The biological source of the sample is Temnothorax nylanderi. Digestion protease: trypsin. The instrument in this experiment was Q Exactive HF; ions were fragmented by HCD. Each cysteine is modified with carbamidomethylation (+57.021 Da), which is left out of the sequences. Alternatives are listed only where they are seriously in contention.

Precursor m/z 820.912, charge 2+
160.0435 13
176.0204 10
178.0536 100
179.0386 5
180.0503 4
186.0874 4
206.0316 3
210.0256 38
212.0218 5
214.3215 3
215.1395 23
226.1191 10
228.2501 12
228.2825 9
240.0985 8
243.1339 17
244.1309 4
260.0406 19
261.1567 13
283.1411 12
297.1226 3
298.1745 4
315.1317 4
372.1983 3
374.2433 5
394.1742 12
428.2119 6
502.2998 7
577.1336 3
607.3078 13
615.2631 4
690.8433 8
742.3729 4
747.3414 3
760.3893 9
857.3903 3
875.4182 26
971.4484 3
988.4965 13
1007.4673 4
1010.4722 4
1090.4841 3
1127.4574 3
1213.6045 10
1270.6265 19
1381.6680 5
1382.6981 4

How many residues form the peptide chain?
14 residues.

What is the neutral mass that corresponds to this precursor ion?
It is 1639.809 Da, since (m/z − 1.00728) × 2 gives that value.

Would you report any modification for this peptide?
No, none.

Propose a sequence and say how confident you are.
1) IEQGPQIDEEQLNK	firm

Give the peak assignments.
ion	m/z
y7	875.42
a2	215.14
y11	1270.63
b2	243.13
y2	261.16
y10++	607.31
y8	988.50
internal-QGP	283.14
y10	1213.60
y6	760.39
y12-H2O++	690.84
y4	502.30
b4	428.21
y12-NH3	1381.67
y3	374.24
internal-EQG	315.13
b9	1010.47
y6-H2O	742.37
y2-NH3	244.13
internal-EQG-H2O	297.12
y7-H2O	857.39

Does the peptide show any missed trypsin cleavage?
No.

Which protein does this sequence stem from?
Aldehyde dehydrogenase, mitochondrial (LOC112459036, A0A6J1Q8T9, Temnothorax curvispinosus), residues 350 to 363; number of other genes with the same peptide: 1.